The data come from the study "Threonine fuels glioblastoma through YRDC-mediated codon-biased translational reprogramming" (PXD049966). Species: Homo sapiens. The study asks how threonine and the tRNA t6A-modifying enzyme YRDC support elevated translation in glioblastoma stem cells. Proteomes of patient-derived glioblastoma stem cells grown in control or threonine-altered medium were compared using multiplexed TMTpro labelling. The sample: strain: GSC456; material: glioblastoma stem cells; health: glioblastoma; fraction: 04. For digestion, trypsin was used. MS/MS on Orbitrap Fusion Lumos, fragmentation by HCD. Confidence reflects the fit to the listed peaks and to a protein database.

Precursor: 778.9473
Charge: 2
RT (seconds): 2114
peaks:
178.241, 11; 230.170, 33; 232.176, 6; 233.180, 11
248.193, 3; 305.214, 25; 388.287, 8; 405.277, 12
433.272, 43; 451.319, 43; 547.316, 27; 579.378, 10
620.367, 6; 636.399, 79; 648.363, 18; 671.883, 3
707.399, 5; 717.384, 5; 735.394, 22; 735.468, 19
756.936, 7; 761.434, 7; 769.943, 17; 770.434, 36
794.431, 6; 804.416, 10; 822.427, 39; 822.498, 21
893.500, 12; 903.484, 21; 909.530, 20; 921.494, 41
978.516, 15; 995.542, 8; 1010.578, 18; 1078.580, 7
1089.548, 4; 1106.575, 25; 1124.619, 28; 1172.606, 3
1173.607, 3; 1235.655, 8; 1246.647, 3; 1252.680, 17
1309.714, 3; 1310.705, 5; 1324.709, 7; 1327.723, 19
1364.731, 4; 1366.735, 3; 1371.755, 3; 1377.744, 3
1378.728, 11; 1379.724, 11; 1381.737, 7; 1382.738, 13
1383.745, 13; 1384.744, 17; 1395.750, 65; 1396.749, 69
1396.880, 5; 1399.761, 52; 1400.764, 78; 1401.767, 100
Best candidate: (+304.21)-QNTSSVGQK(+304.21) [0.99]
Mods: a TMTpro tag on the N-terminus and a TMTpro tag on K9
Chemical formula: C53[13C]14H115N15[15N]4O22
Theoretical neutral mass: 1555.8815 Da
Precursor mass error: -0.9 ppm
Explained intensity: 51%
Bonds covered: 8 of 8
Protein match: Nesprin-2 (SYNE2, Q8WXH0)
Position in protein: 2318-2326
Observed mass: 1555.880 Da
What each peak is: intact tag = 305.214; a1+ = 405.277; b1+ = 433.272; y1+ = 451.319; b2+ = 547.316; y2+ = 579.378; a3+ = 620.367; y3+ = 636.399; b3+ = 648.363; a4+ = 707.399; b4-H2O+ = 717.384; b4+ = 735.394; y4+ = 735.468; p-H2O++ = 769.943; p-NH3++ = 770.434; a5+ = 794.431; b5-H2O+ = 804.416; b5+ = 822.427; y5+ = 822.498; a6+ = 893.500; b6-H2O+ = 903.484; y6+ = 909.530; b6+ = 921.494; b7+ = 978.516; y7+ = 1010.578; a8+ = 1078.580; b8-NH3+ = 1089.548; b8+ = 1106.575; y8+ = 1124.619